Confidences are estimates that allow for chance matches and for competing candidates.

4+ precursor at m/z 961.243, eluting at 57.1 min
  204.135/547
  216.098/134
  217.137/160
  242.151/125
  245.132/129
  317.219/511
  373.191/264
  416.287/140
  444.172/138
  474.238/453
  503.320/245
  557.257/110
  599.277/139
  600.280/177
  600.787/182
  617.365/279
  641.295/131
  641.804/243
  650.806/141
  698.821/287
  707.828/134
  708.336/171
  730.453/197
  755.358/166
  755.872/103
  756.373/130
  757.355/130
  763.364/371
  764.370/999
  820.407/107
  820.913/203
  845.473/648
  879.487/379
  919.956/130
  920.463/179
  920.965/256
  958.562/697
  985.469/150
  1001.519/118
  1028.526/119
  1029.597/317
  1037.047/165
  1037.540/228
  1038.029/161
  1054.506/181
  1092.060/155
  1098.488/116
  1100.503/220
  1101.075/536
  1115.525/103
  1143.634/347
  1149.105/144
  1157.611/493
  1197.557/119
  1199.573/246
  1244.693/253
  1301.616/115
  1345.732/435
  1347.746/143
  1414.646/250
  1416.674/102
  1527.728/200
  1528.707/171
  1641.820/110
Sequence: MIQTPDADLDVTNIIQADEPTTLTTNALDLNSVLGK with an M+1 precursor
Conf.: probable, 90%
Molecular formula: C164H274N42O61S
Intensity explained: 63%
Bonds covered: 25 of 35
Protein: Aminoacyl tRNA synthase complex-interacting multifunctional protein 2 (AIMP2, Q13155)
Protein positions: 79-114
Neutral mass: 3840.943 Da (M+1 peak)
Order not fixed by the main ion series: M1-I2, P5-A7, D8-L9, T12-N13, D18-E19, P20-L23, G35-K36
Fragment matches: y2 (204.135) | TN internal (216.098) | a2 (217.137) | IQ internal (242.151) | b2 (245.132) | y3 (317.219) | b3 (373.191) | y4 (416.287) | QADE internal (444.172) | b4 (474.238) | y5 (503.320) | y6 (617.365) | y7 (730.453) | b7 (757.355) | y8 (845.473) | y17^2 (879.487) | y9 (958.562) | b9 (985.469) | y19^2 (1001.519) | y20-17^2 (1028.526) | y10 (1029.597) | y20^2 (1037.047) | y20^2 M+1 (1037.540) | y21-18^2 (1092.060) | b10 (1100.503) | y21^2 (1101.075) | y11 (1143.634) | y22-17^2 (1149.105) | y22^2 (1157.611) | b11 (1199.573) | y12 (1244.693) | y13 (1345.732) | b13 (1414.646) | b14 (1527.728)

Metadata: Sample origin: Homo sapiens. Proteolysis: trypsin. Fragmented by HCD.